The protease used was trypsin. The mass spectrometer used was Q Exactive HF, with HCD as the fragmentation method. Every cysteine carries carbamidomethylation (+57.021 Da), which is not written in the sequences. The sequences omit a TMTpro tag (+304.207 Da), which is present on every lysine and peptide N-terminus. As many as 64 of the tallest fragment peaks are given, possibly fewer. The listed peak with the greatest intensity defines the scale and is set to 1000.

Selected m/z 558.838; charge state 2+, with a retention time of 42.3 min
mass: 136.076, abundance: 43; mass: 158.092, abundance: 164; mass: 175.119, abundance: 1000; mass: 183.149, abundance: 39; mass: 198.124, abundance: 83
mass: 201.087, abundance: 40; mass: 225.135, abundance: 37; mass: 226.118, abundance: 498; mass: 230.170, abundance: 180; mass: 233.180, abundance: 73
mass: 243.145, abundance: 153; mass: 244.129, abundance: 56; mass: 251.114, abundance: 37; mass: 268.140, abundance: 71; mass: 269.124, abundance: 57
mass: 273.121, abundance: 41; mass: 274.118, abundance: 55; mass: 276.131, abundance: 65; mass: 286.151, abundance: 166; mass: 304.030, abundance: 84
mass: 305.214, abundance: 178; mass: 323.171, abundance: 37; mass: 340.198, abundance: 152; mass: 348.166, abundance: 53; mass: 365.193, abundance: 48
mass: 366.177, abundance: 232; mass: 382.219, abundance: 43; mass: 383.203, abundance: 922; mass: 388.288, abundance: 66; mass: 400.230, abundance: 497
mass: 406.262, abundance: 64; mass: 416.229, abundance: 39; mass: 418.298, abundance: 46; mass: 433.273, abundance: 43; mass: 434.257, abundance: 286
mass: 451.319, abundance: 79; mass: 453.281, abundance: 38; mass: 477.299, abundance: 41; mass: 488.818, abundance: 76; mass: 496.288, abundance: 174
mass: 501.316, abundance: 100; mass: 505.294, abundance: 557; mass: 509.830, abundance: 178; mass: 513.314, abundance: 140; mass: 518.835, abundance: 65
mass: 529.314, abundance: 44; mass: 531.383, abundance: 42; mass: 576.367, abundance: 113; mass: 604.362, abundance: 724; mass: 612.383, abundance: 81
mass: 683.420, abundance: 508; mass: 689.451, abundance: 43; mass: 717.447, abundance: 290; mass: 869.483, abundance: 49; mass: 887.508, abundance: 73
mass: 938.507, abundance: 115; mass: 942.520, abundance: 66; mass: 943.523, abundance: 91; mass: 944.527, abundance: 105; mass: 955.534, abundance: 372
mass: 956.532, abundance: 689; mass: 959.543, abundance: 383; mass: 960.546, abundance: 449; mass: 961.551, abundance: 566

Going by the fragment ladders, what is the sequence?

The 2+ precursor at m/z 558.838 corresponds to a neutral mass of 1115.661 Da.

Reading the y ions from the C-terminus, with water plus a proton (19.018) as the start:
y1 175.119: +156.101 = R
y3 400.230: +225.111 = a mass that would fit P + Q
y4 513.314: +113.084 = L/I
y5 612.383: +99.069 = V
y6 683.420: +71.037 = A
From the final y ion to the whole peptide (MH+): 433.25 = E with the terminal +304.21

b ions read from the N-terminal end; the starting point is a proton (1.007):
b1 434.257: +433.250 = E with the terminal +304.21
b2 505.294: +71.037 = A
b3 604.362: +99.068 = V
b4 717.447: +113.085 = L/I
Gap between the last b ion and the whole peptide (MH+, less water): 381.21 = a gap, left open

What the steps support is EAVL[225.111 Da]R; they leave the rest open. Read L as L or I.

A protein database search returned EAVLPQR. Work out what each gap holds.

The gap of 225.111 is PQ, calculated 225.111.
Whole peptide: calculated 1115.662 Da, measured 1115.661.

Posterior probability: 0.99
Labelled peaks: 158.09 y1-NH3; 175.12 y1; 198.12 internal-PQ-CO; 226.12 internal-PQ; 286.15 y2-NH3; 305.21 intact tag; 382.22 y3-H2O; 383.20 y3-NH3; 400.23 y3; 406.26 a1; 434.26 b1; 477.30 a2; 496.29 y4-NH3; 505.29 b2; 513.31 y4; 576.37 a3; 604.36 b3; 612.38 y5; 683.42 y6; 689.45 a4; 717.45 b4